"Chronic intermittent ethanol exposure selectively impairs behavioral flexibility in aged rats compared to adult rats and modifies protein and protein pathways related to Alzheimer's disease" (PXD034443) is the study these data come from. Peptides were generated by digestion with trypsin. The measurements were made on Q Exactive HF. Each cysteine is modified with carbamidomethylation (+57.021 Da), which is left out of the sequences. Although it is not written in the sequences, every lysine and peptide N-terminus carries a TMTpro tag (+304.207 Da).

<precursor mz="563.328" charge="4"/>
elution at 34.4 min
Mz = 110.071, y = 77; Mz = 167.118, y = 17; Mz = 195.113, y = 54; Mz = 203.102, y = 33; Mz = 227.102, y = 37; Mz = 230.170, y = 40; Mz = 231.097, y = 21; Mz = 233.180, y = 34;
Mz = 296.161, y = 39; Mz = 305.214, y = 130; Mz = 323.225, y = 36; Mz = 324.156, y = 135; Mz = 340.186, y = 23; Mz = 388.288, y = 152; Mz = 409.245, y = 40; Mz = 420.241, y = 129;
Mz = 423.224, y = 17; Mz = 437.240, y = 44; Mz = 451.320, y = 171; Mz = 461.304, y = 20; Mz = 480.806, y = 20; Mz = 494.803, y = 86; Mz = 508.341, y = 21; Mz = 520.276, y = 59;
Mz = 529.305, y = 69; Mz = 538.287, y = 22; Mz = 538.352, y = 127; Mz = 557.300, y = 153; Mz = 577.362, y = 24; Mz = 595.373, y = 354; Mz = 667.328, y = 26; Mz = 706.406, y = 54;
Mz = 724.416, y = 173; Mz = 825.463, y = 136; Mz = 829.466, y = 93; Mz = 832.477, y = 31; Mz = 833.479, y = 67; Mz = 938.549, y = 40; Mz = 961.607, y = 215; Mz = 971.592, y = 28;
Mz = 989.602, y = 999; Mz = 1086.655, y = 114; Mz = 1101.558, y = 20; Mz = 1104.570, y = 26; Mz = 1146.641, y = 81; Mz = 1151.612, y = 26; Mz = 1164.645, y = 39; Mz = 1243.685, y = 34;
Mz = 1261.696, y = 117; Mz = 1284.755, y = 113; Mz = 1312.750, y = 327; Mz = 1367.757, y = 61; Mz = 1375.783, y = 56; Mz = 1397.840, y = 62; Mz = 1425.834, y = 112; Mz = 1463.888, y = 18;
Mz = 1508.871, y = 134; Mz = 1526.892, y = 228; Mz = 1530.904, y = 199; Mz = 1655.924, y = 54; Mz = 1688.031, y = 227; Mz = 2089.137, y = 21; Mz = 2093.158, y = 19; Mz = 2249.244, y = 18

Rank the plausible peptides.
DHKPPELTEGSK
Reliability: firm, 99%

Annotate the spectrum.
y1 451.320; y2 538.352; y3 595.373; y4 724.416; y5 825.463; y6 938.549; y8 1164.645; y9 1261.696; b1 420.241; b2 557.300; b3 989.602; b4 1086.655; b6 1312.750; b7 1425.834; b8 1526.892; b9 1655.924; y3-H2O 577.362; y4-H2O 706.406; y8-H2O 1146.641; y9-H2O 1243.685; b3-H2O 971.592; b8-H2O 1508.871; a2 529.305; a3 961.607; a6 1284.755; a7 1397.840; internal PP-CO 167.118; internal PP 195.113; internal TE-CO 203.102; internal PE 227.102; internal TE 231.097; internal PPE 324.156; internal PEL 340.186; internal PPEL 437.240; internal PPELT 538.287; internal PPELTE 667.328; Imm-H 110.071; whole tag 305.214

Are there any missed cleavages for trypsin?
None.

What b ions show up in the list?
b1, b2, b3, b4, b6, b7, b8 and b9.

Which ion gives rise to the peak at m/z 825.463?
The ion y5 gives the peak at m/z 825.463; it corresponds to the last 5 residues (TEGSK), charge 1+.